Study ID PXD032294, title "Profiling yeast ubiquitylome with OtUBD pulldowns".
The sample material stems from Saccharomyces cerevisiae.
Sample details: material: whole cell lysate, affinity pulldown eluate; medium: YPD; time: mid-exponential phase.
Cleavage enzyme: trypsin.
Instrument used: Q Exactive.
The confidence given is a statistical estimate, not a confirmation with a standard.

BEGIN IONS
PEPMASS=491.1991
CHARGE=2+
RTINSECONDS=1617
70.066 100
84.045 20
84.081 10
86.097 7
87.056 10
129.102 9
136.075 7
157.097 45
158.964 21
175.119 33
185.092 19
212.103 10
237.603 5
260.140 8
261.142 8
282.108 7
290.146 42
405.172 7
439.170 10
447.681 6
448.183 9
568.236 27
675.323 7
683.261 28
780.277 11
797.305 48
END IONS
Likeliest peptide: SPNDYDDR
Match probability: 99%
Mods: none
Formula: C39H56N12O18
Theoretical neutral mass: 980.3836 Da
Matched intensity: 79%
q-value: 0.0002
Protein match: Myosin-5 (MYO5, Q04439)
Location: 613-620
Protein's organism: Saccharomyces cerevisiae
Precursor neutral mass: 980.384 Da
Stretches of unproven order: none
Annotated peaks: 175.119: y1, 290.146: y2, 405.172: y3, 568.236: y4, 683.261: y5, 797.305: y6, 447.681: y7²⁺, 185.092: b2, 780.277: y6-NH3, 439.170: y7-NH3²⁺, 282.108: b3-NH3, 157.097: a2, 212.103: PN internal, 70.066: immonium P, 87.056: immonium N, 136.075: immonium Y